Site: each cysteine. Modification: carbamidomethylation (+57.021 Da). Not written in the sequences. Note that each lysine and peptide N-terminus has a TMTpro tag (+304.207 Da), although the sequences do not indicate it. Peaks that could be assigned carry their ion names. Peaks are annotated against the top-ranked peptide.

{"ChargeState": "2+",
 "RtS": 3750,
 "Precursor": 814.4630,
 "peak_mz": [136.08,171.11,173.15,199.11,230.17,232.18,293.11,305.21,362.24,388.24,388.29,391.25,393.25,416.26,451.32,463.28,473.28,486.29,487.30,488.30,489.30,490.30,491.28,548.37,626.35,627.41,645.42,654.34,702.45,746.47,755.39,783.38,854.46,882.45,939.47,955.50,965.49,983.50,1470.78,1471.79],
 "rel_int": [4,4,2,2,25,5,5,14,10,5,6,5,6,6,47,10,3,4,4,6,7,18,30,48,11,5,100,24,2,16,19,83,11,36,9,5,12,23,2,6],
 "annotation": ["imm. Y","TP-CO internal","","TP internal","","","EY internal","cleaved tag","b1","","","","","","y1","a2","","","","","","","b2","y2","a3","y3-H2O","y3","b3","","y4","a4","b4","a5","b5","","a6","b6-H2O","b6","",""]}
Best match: GEYEVTPPK
Reliability: 0.99
Molecular formula: C62[13C]14H120N12[15N]4O22; Monoisotopic mass: 1626.9114 Da; Precursor mass error: +0.0 ppm; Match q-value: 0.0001; Protein match: AHNAK nucleoprotein (Ahnak, E9Q616); Protein positions: 714-722; Species: Mus musculus; Neutral mass: 1626.911 Da; Residues the ladder does not order: none

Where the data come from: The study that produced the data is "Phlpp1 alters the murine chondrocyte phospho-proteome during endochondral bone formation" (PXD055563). This one is from Mus musculus. The sample: material: chondrocytes; extract: total protein (unenriched); fraction: 10. Proteins were digested with trypsin. The spectra were recorded on Orbitrap Fusion Lumos.